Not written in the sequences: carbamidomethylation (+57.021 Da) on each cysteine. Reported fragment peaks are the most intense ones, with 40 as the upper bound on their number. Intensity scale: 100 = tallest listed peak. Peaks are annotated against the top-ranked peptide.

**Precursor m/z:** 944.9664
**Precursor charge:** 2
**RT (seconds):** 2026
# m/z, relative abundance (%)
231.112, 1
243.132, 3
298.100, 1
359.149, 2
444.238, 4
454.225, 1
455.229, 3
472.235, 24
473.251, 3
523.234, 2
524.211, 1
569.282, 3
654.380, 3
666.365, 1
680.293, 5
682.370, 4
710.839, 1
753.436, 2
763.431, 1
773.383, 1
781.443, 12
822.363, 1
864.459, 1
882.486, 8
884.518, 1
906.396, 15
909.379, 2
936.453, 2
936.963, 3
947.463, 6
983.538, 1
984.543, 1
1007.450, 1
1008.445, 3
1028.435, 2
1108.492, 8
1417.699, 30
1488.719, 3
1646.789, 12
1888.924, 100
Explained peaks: y6 = 680.293, y8 +PE = 906.396, y9 +T = 1007.450, y10 +T = 1108.492, y13 +PLV = 1417.699, y14 +A = 1488.719, y15++ +G = 773.383, y16 +T = 1646.789, b2 +LE = 243.132, b5 +TGA = 472.235, b6 +P = 569.282, b7 +L = 682.370, b8 +V = 781.443, b9 +T = 882.486, b10 +T = 983.538, b5-H2O = 454.225, b8-H2O = 763.431, b9-H2O = 864.459, a7 = 654.380, precursor-NH3++ = 936.453, precursor = 1888.924, precursor-NH3++ M+1 = 936.963, b10 M+1 = 984.543
Sequence: LETGAPLVTTPEGTTNCK (prob. 50%); LETGAPIVTTPEGTTNCK (prob. 50%)

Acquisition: The peptides come from proteins digested with trypsin.